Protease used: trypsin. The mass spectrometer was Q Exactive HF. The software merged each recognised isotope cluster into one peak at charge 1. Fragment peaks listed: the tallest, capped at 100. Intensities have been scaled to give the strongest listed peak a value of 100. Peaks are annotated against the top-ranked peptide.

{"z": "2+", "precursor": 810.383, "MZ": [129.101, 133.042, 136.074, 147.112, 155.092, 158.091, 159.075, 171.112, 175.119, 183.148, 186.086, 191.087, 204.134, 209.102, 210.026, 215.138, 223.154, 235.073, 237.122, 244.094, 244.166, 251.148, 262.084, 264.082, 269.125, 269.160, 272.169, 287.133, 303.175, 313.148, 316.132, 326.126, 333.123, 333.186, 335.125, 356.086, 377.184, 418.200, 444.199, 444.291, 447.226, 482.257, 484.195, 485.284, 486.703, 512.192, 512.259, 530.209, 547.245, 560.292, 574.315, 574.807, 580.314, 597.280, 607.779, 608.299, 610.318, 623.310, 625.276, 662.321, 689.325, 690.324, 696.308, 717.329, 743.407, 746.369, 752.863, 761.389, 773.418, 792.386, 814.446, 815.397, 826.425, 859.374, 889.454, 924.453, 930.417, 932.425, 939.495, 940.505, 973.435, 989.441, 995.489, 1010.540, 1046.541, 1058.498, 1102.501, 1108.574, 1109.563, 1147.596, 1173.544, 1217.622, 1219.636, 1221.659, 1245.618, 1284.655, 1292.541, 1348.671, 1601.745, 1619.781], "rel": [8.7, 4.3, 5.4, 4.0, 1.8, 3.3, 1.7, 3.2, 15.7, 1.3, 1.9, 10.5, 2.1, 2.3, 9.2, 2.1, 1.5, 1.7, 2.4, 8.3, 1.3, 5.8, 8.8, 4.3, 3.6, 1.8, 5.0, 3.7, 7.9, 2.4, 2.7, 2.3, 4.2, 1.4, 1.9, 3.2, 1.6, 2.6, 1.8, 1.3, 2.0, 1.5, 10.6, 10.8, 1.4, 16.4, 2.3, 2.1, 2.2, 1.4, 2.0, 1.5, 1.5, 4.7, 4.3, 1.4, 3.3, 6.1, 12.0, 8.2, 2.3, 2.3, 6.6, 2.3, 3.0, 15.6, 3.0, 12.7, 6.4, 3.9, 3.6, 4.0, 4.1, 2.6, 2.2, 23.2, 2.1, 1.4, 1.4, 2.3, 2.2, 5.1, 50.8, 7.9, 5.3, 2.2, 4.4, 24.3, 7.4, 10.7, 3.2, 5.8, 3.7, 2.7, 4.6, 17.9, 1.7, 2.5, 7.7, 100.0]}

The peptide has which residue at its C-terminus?
The residue is arginine (R).

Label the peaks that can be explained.
175.119 [y1], 333.186 [y3], 447.226 [y4], 662.321 [y6], 761.389 [y7], 924.453 [y8], 995.489 [y9], 1108.574 [y10], 1245.618 [y11], 623.310 [y11++], 752.863 [y14++], 244.094 [b3], 512.192 [b5], 625.276 [b6], 696.308 [b7], 859.374 [b8], 1173.544 [b11], 158.091 [y1-NH3], 159.075 [a2], 484.195 [a5], 597.280 [a6], 326.126 [int GMH], 136.074 [imm(Y)]

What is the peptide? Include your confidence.
DAGMHLAYVTNNASR
Probability correct: 0.99

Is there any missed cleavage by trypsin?
No site was missed.

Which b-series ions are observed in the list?
b3, b5, b6, b7, b8 and b11.